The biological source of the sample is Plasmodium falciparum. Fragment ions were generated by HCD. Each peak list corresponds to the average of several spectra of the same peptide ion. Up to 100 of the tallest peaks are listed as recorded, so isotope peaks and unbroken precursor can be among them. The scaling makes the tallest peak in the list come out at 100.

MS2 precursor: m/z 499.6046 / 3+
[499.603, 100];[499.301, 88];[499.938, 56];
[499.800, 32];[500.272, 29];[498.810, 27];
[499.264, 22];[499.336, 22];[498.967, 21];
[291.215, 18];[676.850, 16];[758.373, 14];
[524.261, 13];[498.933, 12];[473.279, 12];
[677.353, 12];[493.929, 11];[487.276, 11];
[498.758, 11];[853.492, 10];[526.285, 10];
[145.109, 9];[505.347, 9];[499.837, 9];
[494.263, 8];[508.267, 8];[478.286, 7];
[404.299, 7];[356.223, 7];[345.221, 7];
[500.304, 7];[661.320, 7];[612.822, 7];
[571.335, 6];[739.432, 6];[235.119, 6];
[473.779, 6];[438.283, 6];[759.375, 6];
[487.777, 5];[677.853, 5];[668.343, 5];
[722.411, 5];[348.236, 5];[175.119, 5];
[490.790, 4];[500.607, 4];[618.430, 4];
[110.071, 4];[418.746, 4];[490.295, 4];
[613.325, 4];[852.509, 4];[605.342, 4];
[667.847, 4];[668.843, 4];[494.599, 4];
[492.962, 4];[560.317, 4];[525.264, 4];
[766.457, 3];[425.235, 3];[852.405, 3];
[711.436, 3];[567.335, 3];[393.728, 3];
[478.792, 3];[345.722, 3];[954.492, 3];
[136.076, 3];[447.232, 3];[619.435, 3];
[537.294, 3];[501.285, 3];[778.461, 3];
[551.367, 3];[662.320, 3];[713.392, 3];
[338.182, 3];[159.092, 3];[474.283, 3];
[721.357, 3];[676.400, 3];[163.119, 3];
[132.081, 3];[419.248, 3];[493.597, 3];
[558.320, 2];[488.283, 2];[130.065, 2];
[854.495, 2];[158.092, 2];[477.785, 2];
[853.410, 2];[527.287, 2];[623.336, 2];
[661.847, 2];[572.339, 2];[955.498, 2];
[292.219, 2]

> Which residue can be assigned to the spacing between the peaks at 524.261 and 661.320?
The step is 137.059; histidine (H) has residue mass 137.059 and matches it.

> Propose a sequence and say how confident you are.
[+144.1021]-QNRPVPHWYR
Confidence in the match: 99%

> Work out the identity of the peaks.
110.071 -> immonium H, 136.076 -> immonium Y, 145.109 -> whole tag, 158.092 -> y1-NH3, 159.092 -> immonium W, 175.119 -> y1, 338.182 -> y2, 418.746 -> b6++, 419.248 -> b6++ M+1, 487.276 -> b7++, 487.777 -> b7++ M+1, 488.283 -> b7++ M+2, 493.597 -> precursor-H2O+++, 493.929 -> precursor-NH3+++, 494.263 -> precursor-NH3+++ M+1, 494.599 -> precursor-NH3+++ M+2, 499.603 -> precursor+++, 499.938 -> precursor+++ M+1, 500.272 -> precursor+++ M+2, 500.607 -> precursor+++ M+3, 524.261 -> y3, 525.264 -> y3 M+1, 526.285 -> b3-NH3, 527.287 -> b3-NH3 M+1, 612.822 -> y9++, 613.325 -> y9++ M+1, 623.336 -> b4-NH3, 661.320 -> y4, 661.847 -> b9++, 662.320 -> y4 M+1, 711.436 -> a5, 722.411 -> b5-NH3, 739.432 -> b5, 758.373 -> y5, 759.375 -> y5 M+1, 954.492 -> y7, 955.498 -> y7 M+1